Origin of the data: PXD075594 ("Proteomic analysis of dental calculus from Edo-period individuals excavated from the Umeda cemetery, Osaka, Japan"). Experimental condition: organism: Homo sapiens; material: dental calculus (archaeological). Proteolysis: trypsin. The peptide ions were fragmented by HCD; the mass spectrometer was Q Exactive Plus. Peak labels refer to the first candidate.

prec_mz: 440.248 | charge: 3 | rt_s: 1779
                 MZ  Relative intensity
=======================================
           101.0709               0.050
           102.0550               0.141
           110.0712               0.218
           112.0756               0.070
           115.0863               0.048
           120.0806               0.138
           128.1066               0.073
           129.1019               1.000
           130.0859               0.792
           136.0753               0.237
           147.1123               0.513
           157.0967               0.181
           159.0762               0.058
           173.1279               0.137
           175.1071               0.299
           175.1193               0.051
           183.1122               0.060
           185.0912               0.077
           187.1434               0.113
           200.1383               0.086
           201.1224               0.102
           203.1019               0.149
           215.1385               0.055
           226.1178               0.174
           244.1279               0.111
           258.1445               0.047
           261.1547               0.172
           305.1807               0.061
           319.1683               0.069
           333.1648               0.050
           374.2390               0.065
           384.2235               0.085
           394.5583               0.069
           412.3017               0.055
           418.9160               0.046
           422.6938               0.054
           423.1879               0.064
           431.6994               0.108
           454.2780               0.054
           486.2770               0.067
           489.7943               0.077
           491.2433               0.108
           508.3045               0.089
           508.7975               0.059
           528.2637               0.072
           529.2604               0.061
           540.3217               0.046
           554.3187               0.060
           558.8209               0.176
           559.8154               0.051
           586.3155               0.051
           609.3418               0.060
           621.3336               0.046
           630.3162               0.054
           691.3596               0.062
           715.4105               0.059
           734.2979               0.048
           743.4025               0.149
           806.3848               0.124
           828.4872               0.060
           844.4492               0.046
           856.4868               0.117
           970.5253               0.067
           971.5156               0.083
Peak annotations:
- 147.1123: y1 +K
- 305.1807: y3 +SA
- 491.2433: y5 +GE
- 691.3596: y7 +TV
- 806.3848: y8 +D
- 201.1224: b2 +VT
- 828.4872: b8
- 129.1019: y1-H2O
- 130.0859: y1-NH3
- 200.1383: y2-H2O
- 183.1122: b2-H2O
- 173.1279: a2
- 258.1445: int(TVG)
- 102.0550: immonium E
Proposed sequence: VTLAKDTVGESAK
Reliability: 0.90
Mods: none
Chemical formula: C56H99N15O21
Monoisotopic mass: 1317.7140 Da
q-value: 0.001
Precursor neutral mass: 1317.722 Da